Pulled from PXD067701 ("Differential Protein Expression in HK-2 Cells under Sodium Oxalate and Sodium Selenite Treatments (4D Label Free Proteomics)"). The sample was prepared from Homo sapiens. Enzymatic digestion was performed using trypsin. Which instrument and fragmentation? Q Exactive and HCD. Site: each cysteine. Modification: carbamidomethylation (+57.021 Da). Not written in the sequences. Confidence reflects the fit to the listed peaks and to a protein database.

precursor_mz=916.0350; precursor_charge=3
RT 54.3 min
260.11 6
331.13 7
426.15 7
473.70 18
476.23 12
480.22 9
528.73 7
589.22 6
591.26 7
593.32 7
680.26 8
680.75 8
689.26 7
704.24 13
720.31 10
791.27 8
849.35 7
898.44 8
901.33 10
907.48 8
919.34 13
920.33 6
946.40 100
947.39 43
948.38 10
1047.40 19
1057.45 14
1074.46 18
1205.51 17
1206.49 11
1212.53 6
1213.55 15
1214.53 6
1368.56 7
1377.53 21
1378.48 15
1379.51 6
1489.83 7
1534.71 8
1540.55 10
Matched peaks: 476.23 [y3]; 591.26 [y4]; 720.31 [y5]; 849.35 [y6]; 946.40 [y7]; 473.70 [y7²⁺]; 1074.46 [y8]; 1205.51 [y9]; 1368.56 [y10]; 920.33 [b7]; 1378.48 [b11]; 1057.45 [y8-NH3]; 528.73 [y8-H2O²⁺]; 680.75 [b11-H2O²⁺]; 260.11 [MQ internal]; 331.13 [DSQ internal]
Best candidate: (+43.01)-MDHYDSQQTNDYMQPEEDWDR 35% or another sequence or form 65%